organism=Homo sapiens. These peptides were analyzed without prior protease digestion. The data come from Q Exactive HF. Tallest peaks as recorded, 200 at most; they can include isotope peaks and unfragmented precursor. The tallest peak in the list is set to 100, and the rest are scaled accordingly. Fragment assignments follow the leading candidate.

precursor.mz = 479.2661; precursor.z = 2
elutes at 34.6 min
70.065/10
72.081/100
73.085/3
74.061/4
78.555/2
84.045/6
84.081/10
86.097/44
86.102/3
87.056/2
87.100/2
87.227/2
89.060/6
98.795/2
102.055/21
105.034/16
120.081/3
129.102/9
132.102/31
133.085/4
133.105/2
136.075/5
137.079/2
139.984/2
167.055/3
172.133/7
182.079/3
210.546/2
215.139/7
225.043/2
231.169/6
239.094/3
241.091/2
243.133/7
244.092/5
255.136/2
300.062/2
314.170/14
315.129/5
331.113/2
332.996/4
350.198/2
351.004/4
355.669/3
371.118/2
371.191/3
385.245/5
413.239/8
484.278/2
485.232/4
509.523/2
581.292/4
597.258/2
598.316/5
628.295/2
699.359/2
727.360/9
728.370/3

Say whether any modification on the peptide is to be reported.
No reportable modification.

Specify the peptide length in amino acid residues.
9 amino acid residues.

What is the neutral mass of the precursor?
The neutral mass is 956.518 Da, from (m/z − 1.00728) × 2.

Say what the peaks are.
132.102 -> y1 | 231.169 -> y2 | 243.133 -> b2 | 314.170 -> b3 | 413.239 -> b4 | 484.278 -> b5 | 598.316 -> b6 | 727.360 -> b7 | 581.292 -> b6-17 | 215.139 -> a2 | 385.245 -> a4 | 244.092 -> NE internal | 315.129 -> ANE internal | 371.191 -> EAVA internal | 72.081 -> Imm-V | 84.045 -> Imm-E-18 | 86.097 -> Imm-L/I | 87.056 -> Imm-N | 102.055 -> Imm-E | 73.085 -> Imm-V+i | 87.100 -> Imm-L/I+i | 133.105 -> y1+i | 728.370 -> b7+i

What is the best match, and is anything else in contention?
{"IEAVANEVL": "95%"}

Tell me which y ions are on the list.
y1 and y2.

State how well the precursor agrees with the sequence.
The mass error is -0.2 ppm, as the calculated m/z is 479.2662.

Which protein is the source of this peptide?
Laminin subunit beta-1 (LAMB1, P07942), residues 1521 to 1529.